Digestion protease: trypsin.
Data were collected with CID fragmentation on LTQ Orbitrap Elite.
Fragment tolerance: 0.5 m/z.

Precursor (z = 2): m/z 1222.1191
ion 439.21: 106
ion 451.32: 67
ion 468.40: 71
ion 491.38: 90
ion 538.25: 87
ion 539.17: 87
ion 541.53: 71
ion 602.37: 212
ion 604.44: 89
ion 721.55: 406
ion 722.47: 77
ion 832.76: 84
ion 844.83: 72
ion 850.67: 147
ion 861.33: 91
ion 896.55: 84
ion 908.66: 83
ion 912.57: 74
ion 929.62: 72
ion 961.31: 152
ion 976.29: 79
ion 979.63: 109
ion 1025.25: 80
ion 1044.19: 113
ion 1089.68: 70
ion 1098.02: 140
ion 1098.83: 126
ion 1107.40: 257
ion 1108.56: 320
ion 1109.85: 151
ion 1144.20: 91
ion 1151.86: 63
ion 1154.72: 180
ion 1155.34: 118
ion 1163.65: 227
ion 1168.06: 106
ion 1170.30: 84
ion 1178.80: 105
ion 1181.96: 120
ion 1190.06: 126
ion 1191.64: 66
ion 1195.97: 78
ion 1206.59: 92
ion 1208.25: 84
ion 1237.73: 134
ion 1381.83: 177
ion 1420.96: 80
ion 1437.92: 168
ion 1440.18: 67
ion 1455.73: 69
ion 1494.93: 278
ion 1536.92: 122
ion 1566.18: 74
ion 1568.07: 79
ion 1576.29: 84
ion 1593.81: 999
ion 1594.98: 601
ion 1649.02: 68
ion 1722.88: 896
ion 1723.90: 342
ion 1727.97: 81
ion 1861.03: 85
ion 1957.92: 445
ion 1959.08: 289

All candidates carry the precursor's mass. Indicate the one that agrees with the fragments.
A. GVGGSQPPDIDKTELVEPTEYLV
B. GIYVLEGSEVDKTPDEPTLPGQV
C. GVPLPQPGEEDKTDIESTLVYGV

GVGGSQPPDIDKTELVEPTEYLV, listed as A.

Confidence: very strong, 99%
Fragment matches:
b6-H2O: 468.40
y6: 721.55
y6+i: 722.47
y7: 850.67
b10: 908.66
b19^2: 961.31
y17^2: 979.63
y21^2: 1144.20
b12: 1151.86
y10: 1191.64
b14: 1381.83
y12: 1420.96
b15: 1494.93
b16: 1593.81
b16+i: 1594.98
y14: 1649.02
b17: 1722.88
b17+i: 1723.90
y16: 1861.03
y17: 1957.92
y17+i: 1959.08